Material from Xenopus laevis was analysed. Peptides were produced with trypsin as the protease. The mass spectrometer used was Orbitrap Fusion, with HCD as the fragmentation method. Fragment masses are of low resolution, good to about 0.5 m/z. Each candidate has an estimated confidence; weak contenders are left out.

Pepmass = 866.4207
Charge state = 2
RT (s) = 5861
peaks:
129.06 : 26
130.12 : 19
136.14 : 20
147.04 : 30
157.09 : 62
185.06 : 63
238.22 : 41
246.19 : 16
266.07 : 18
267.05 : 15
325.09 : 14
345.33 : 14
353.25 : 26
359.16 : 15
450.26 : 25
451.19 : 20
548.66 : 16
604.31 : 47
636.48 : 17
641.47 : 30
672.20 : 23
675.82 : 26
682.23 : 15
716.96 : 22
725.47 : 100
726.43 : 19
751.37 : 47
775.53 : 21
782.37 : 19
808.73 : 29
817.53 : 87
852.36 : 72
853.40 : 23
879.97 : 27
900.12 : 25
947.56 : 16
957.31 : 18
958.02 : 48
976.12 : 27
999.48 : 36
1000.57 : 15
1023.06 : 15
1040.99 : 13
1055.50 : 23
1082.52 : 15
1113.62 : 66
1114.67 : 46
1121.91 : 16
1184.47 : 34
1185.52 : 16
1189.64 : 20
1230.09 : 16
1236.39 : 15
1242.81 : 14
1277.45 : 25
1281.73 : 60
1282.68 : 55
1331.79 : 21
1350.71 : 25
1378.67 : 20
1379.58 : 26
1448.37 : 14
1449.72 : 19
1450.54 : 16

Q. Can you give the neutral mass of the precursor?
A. The neutral mass is 1730.827 Da, from (m/z − 1.00728) × 2.

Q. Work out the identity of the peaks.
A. parent-H3PO4²⁺ = 817.53; y8 = 852.36; y10 = 1113.62; b2 = 185.06; a2 = 157.09; y12 = 1281.73; y12 13C = 1282.68; y6 = 604.31; y7 = 751.37; y10 13C = 1114.67; y9 = 999.48; y11 = 1184.47; y12²⁺ = 641.47; y1 = 147.04; y1-H2O = 129.06; y13-H3PO4²⁺ = 675.82; b4-H3PO4 = 353.25; y13-H3PO4 = 1350.71; b5-H3PO4 = 450.26; y8 13C = 853.40; b4 = 451.19; y14-H3PO4 = 1449.72; b8-H3PO4 = 782.37; b3-H2O = 266.07; y14-H3PO4 13C = 1450.54; y2 = 246.19; b11 = 1185.52; y9 13C = 1000.57; y3 = 345.33

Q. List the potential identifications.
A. ALVS(+79.97)PANFTFGSDVVK
Chance of being right: 98%

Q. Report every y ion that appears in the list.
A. y1, y2, y3, y6, y7, y8, y9, y10, y11 and y12.

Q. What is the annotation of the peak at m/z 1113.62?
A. m/z 1113.62 is labelled y10, which refers to the last 10 residues (NFTFGSDVVK), charge 1+.

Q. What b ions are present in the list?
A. b2, b4 and b11.